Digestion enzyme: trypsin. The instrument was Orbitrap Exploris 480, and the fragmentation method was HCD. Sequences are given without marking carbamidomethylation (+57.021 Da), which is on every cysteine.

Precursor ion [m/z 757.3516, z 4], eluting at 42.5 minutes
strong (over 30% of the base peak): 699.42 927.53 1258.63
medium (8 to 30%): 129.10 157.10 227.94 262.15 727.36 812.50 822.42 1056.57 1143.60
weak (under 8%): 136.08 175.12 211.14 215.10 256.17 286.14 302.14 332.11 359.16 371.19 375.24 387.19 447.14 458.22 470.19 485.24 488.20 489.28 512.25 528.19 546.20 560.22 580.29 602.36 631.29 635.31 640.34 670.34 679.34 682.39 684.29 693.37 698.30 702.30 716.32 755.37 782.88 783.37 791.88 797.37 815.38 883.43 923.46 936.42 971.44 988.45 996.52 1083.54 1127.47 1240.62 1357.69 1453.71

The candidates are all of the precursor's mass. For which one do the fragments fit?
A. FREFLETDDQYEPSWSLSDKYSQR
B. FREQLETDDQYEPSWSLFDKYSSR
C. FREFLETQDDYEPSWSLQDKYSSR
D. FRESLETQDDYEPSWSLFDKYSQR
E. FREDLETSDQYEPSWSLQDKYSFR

Option: C; peptide: FREFLETQDDYEPSWSLQDKYSSR. The matched b and y ions number 13 for A, 5 for B, 18 for C, 2 for D and 2 for E.

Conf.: 99%
Fragment assignments: y1 (175.12), y2 (262.15), y4 (512.25), y5 (640.34), y6 (755.37), y7 (883.43), y8 (996.52), y9 (1083.54), y10++ (635.31), y12 (1453.71), y12++ (727.36), y12+++ (485.24), y13++ (791.88), y16++ (988.45), b4 (580.29), b5 (693.37), b6 (822.42), b7 (923.46), y13-H2O++ (782.88), y13-NH3++ (783.37), immonium Y (136.08)